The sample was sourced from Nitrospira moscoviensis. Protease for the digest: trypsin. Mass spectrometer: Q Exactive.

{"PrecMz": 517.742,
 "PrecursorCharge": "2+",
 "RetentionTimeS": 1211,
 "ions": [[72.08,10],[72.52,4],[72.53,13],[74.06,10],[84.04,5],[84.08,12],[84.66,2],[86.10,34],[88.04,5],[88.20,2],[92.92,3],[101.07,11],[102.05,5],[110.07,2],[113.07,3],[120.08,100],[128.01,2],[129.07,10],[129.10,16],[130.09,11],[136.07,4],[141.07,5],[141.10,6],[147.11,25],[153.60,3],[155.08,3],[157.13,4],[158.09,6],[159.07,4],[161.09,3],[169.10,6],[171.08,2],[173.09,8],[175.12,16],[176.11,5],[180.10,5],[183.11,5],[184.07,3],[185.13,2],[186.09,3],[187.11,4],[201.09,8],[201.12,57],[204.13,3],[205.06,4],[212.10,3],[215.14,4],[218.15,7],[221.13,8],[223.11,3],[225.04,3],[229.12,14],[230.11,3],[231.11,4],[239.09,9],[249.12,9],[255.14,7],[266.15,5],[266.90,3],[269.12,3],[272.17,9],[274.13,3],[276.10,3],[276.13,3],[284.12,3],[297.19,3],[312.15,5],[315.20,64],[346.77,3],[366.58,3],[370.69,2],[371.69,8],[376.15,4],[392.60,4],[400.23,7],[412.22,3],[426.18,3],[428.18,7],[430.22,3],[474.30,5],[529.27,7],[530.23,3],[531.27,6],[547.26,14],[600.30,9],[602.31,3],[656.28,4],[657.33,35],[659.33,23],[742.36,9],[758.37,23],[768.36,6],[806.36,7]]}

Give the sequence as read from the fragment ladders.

The precursor, m/z 517.742 with charge state 2+, has neutral mass 1033.469 Da.

Beginning at water plus a proton (19.018), read the y ions from the C-terminus:
y1 147.11: +128.09 = K
y2 218.15: +71.04 = A
y3 315.20: +97.05 = P
y4 430.22: +115.02 = D
y5 531.27: +101.05 = T
y6 602.31: +71.04 = A
y7 659.33: +57.02 = G
y8 806.36: +147.03 = M(+15.99)
From the last y ion to the whole peptide (MH+): 228.12 = possibly D + L/I, or E + V

In the b series, reading runs from the N-terminus and begins at a proton (1.007):
b2 229.12: +228.11 = possibly D + L/I, or E + V, or M + P
b3 376.15: +147.03 = M(+15.99)

That gives {228.11}M[+15.9949]GATDPAK; these steps do not settle the rest.

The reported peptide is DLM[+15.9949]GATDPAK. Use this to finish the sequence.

DL weighs 228.111, for the gap of 228.11.
Whole peptide: calculated 1033.475 Da, measured 1033.469.

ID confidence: confident, 99%
Explained peaks: {"315.20": "y3", "201.12": "a2", "86.10": "L/I immonium", "147.11": "y1", "659.33": "y7", "129.10": "y1-H2O", "229.12": "b2", "84.08": "K-NH3 immonium", "130.09": "y1-NH3", "74.06": "T immonium", "218.15": "y2", "806.36": "y8", "531.27": "y5", "88.04": "a1", "312.15": "b3-CH4SO", "376.15": "b3", "656.28": "b7-CH4SO", "297.19": "y3-H2O", "430.22": "y4", "276.10": "int M[+15.9949]GA", "602.31": "y6", "412.22": "y4-H2O", "230.11": "int GAT", "284.12": "int DPA", "212.10": "int GAT-H2O"}
Further peaks fit a co-eluting peptide: GAFTGAEQPR (2+), giving b2 129.07, y1 175.12, y2 272.17, b3 276.13, y3 400.23, y4 529.27, y5 600.30, y6 657.33, y7 758.37